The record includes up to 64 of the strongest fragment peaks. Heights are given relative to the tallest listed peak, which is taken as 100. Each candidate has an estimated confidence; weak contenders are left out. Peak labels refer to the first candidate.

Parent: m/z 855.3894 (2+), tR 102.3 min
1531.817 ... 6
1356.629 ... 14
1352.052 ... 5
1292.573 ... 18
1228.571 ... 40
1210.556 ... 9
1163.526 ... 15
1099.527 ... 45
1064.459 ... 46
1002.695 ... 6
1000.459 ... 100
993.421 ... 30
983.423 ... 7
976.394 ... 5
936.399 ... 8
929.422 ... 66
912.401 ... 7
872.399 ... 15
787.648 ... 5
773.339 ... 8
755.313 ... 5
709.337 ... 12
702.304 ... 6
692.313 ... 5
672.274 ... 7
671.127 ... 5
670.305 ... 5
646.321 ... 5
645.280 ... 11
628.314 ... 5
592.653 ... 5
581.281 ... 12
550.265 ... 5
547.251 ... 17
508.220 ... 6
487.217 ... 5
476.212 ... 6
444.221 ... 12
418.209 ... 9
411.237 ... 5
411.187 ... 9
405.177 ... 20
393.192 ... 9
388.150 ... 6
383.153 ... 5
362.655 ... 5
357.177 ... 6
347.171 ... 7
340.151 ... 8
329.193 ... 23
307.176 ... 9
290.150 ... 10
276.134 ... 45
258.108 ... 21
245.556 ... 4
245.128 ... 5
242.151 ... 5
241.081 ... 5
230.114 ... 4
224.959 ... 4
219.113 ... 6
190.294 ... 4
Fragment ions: 393.192: y3; 508.220: y4; 645.280: y5; 773.339: y6; 936.399: y7; 993.421: y8; 1064.459: y9; 1163.526: y10; 1292.573: y11; 290.150: b3; 418.209: b4; 547.251: b5; 646.321: b6; 329.193: y3-CH4SO; 444.221: y4-CH4SO; 581.281: y5-CH4SO; 709.337: y6-CH4SO; 872.399: y7-CH4SO; 929.422: y8-CH4SO; 976.394: y8-NH3; 1000.459: y9-CH4SO; 1099.527: y10-CH4SO; 1228.571: y11-CH4SO; 1356.629: y12-CH4SO; 702.304: y12-NH3++; 628.314: b6-H2O; 347.171: int. AFQ; 357.177: int. QEV; 405.177: int. FQE; 476.212: int. AFQE
Sequence: AAFQEVAGYQHDM[+15.9949]AR (0.99)
Intensity explained: 71% | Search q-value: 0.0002 | Protein: LipD protein, putative (CT2049, Q8KAV2) | Location: 284-298 | Neutral mass: 1708.764 Da | Peptide ends: one end was not made by the enzyme | Residues the ladder does not order: A1-F3, M13-R15

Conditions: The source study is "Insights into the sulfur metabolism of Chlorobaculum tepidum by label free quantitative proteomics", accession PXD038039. The specimen is from Chlorobaculum tepidum TLS. Conditions of this sample: material: whole cell lysate; time: 40 hours post incubation. Digestion enzyme: trypsin. The experiment used HCD for fragmentation.